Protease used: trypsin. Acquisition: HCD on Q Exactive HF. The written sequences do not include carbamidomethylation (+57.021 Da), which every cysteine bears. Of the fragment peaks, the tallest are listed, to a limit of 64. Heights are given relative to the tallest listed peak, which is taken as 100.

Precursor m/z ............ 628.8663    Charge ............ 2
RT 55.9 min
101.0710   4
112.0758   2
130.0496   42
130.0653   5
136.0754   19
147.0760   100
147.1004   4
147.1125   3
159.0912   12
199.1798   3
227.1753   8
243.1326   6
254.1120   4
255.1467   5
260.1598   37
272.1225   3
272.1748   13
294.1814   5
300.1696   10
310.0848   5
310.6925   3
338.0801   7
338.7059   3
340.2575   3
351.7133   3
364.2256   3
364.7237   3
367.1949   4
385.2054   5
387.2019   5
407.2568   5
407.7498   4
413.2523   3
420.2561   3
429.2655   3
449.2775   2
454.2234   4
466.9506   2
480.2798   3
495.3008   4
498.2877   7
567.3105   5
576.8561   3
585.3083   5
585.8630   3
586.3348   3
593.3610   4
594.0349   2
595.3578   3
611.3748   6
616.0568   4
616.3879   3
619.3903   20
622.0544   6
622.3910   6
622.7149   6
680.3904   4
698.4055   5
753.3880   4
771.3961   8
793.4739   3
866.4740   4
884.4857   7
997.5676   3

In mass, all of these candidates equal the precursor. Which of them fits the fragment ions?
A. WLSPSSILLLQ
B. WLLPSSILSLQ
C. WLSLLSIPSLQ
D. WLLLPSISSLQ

Choose A, WLSPSSILLLQ.

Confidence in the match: 99%
Marked peaks:
- 147.0760: y1
- 260.1598: y2
- 300.1696: b2
- 387.2019: b3
- 771.3961: b7
- 884.4857: b8
- 997.5676: b9
- 130.0496: y1-NH3
- 243.1326: y2-NH3
- 753.3880: b7-H2O
- 866.4740: b8-H2O
- 272.1748: a2
- 199.1798: int. IL-CO
- 227.1753: int. IL
- 254.1120: int. SPS-H2O
- 272.1225: int. SPS
- 340.2575: int. ILL
- 385.2054: int. LSPS
- 498.2877: int. PSSIL
- 611.3748: int. PSSILL
- 101.0710: Q immonium
- 159.0912: W immonium